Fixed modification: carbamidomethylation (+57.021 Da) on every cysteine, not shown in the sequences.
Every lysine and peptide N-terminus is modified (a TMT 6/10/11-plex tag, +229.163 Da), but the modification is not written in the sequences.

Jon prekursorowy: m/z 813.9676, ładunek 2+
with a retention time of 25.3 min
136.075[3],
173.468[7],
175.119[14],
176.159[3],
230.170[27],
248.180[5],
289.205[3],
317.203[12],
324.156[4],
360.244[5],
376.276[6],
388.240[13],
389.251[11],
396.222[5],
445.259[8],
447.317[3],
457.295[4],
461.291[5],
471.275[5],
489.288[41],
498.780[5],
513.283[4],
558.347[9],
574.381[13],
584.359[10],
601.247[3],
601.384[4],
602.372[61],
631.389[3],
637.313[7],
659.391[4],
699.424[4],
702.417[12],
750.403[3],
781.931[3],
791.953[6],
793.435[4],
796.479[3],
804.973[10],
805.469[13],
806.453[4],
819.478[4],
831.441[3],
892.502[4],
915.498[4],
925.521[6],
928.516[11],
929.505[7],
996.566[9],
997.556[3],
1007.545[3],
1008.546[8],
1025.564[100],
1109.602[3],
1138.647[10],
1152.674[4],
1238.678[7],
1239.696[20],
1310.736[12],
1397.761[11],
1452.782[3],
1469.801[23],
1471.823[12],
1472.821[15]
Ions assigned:
175.119 y1
389.251 y3
702.417 y6
928.516 y8
1025.564 y9
513.283 y9^2
1138.647 y10
1239.696 y11
1310.736 y12
317.203 b1
388.240 b2
489.288 b3
602.372 b4
699.424 b5
796.479 b6
925.521 b7
996.566 b8
1238.678 b10
1007.545 y9-H2O
1008.546 y9-NH3
471.275 b3-H2O
584.359 b4-H2O
289.205 a1
360.244 a2
461.291 a3
574.381 a4
324.156 internal PPE
230.170 whole tag
Potential peptides:
1. SATLPPEALEITR, almost certain, 99%
Molecular formula: C69[13C]4H124N17[15N]O23
Calculated mass: 1625.9191 Da
Share of listed intensity explained: 67%
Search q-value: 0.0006
Source protein: RNA helicase (CHLRE_06g298650v5, A0A2K3DQS2)
Taxon: Chlamydomonas reinhardtii
Cleavage: one end was not made by the enzyme
Stretches of unproven order: L9-E10, I11-T12

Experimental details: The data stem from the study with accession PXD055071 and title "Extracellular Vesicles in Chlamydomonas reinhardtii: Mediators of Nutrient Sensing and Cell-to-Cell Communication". Source species: Chlamydomonas reinhardtii. Sample conditions: material: extracellular vesicles from culture medium. Protease: trypsin. Fragment spectra were generated by HCD and measured on Orbitrap Fusion.